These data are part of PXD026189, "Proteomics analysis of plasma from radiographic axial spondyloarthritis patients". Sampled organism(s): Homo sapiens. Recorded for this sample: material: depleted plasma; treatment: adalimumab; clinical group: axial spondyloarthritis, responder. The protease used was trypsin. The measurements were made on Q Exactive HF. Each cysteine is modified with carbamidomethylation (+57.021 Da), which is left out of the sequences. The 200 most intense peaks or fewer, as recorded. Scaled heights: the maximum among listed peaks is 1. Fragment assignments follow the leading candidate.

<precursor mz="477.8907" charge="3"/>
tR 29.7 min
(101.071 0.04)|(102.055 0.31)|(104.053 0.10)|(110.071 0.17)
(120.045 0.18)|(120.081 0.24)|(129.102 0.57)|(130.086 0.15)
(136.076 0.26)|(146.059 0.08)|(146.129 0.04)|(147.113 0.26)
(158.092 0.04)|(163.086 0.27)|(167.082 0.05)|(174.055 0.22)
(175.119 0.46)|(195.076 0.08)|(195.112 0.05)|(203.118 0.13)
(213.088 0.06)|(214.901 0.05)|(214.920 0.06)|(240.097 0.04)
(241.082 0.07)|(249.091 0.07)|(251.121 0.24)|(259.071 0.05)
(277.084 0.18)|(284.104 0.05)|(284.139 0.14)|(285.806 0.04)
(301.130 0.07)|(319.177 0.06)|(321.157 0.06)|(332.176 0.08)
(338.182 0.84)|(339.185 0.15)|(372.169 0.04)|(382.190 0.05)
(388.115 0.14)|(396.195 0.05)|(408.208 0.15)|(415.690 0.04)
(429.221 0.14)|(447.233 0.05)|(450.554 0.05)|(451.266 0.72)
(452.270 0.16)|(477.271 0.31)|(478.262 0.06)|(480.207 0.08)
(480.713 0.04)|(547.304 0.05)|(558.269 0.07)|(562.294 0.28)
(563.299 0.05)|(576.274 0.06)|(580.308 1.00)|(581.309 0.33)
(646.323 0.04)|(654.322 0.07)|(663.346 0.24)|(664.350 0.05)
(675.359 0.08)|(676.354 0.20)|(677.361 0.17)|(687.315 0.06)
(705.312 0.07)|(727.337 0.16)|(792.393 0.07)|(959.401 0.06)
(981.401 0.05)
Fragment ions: 175.119 y1 +R, 338.182 y2 +Y, 451.266 y3 +L, 580.308 y4 +E, 727.337 y5 +M(ox), 319.177 b2 +KW(kyn), 447.233 b3 +Q, 576.274 b4 +E, 705.312 b5 +E, 981.401 b7 +M(ox)E, 158.092 y1-NH3, 321.157 y2-NH3, 562.294 y4-H2O, 663.346 y5-CH4SO, 792.393 y6-CH4SO, 429.221 b3-H2O, 558.269 b4-H2O, 687.315 b5-H2O, 249.091 EM(ox)-CO internal, 277.084 EM(ox) internal, 101.071 imm(Q), 102.055 imm(E), 104.053 imm(M), 136.076 imm(Y), 339.185 y2 iso1, 452.270 y3 iso1, 563.299 y4-H2O iso1, 581.309 y4 iso1, 664.350 y5-CH4SO iso1
Plausible peptides:
1. KW(kyn)QEEM(ox)ELYR (90%)
Modifications: oxidation to kynurenine on W2 and oxidation on M6 | Monoisotopic mass: 1430.6500 Da | Mass error: +0.2 ppm | Bonds covered: 8 of 9 | From protein: Apolipoprotein A-I (APOA1, P02647) | Species: Homo sapiens | Residues the ladder does not order: K1-W2